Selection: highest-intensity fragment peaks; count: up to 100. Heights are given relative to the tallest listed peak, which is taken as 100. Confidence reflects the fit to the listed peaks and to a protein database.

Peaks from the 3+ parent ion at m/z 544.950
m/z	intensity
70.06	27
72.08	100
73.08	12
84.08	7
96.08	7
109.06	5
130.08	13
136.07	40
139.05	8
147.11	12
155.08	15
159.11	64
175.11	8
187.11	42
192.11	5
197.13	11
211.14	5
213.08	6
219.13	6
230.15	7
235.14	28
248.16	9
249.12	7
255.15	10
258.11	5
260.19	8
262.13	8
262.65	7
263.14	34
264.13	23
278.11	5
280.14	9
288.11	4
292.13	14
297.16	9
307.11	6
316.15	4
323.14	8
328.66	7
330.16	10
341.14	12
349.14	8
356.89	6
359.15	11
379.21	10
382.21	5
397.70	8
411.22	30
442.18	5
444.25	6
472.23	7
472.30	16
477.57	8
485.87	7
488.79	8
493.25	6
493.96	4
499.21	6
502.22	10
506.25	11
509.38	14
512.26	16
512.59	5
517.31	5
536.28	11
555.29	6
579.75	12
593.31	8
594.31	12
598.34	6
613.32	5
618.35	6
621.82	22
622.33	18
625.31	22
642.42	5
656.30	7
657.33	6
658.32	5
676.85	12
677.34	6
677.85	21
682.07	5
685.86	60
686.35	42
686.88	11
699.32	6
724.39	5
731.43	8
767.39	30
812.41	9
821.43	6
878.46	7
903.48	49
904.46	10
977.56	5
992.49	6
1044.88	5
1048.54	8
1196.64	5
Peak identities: y1+ +K = 147.11, y2+ +T = 248.16, y5+ +TFE = 625.31, y6+ +V = 724.39, y7+ +P = 821.43, y7++ = 411.22, y8+ +G = 878.46, y11++ +HAV = 593.31, y12++ +G = 621.82, y13++ +Q = 685.86, y14++ +Y = 767.39, b2+ +VY = 263.14, b6++ = 328.66, b8+ +VG = 812.41, b11++ +PVT = 555.29, y1-NH3+ = 130.08, y2-H2O+ = 230.15, y12-NH3++ = 613.32, y13-H2O++ = 676.85, y13-NH3++ = 677.34, b8-H2O++ = 397.70, a2+ = 235.14, immonium P = 70.06, immonium V = 72.08, immonium K-NH3 = 84.08, immonium Y = 136.07
Peptide matches:
  VYQGHAVGPVTFETK 0.99
Molecular formula: C75H113N19O22
Monoisotopic mass: 1631.8308 Da
Explained intensity: 40%
Bonds covered: 12 of 14
Source protein: Sulfurtransferase (L484_003021, W9R534)
Residues the ladder does not order: H5-A6, F12-E13

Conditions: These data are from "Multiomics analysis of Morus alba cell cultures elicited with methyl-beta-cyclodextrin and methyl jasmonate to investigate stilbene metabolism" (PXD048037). The sample was obtained from Morus alba. Sample details: material: suspension culture cells; extract: total protein, phenol extraction, tryptic digest; time: 72 h. Protein digestion was performed with trypsin. For these measurements the instrument was 6550 iFunnel Q-TOF LC/MS and fragmentation was done by CID.